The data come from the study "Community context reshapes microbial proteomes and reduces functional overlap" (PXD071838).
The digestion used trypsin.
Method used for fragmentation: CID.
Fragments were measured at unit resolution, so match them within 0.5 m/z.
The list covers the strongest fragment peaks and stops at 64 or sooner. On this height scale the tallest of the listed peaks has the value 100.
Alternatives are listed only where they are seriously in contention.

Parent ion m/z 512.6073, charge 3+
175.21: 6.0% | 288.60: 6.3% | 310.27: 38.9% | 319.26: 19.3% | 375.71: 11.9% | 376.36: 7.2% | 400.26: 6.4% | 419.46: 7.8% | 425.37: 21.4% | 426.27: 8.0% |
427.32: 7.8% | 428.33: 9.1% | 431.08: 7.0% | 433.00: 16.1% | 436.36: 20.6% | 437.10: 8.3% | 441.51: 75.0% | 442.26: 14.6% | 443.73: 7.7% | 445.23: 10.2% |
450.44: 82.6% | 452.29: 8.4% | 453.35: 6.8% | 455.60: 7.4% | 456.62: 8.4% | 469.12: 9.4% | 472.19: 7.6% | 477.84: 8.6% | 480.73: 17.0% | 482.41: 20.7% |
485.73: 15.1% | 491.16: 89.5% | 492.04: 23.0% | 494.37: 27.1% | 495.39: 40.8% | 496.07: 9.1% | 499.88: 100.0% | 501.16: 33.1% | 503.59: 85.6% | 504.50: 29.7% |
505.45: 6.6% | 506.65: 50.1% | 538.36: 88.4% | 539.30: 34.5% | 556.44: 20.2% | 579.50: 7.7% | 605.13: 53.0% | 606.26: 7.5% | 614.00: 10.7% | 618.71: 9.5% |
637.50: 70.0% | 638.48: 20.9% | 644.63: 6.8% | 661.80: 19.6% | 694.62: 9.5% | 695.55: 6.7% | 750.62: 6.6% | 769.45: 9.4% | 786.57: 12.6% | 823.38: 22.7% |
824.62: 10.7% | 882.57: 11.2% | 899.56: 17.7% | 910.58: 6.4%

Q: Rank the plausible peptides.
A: TIRDENGLVIDYK, probability 0.99

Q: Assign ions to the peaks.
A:
310.27,y2+
425.37,y3+
538.36,y4+
637.50,y5+
319.26,y5++
750.62,y6+
375.71,y6++
786.57,b7+
899.56,b8+
450.44,b8++
499.88,b9++
556.44,b10++
614.00,b11++
769.45,b7-NH3+
605.13,b11-H2O++
441.51,y11+++ or b8-H2O++
506.65,p-H2O+++
426.27,y3+ isotope
539.30,y4+ isotope
638.48,y5+ isotope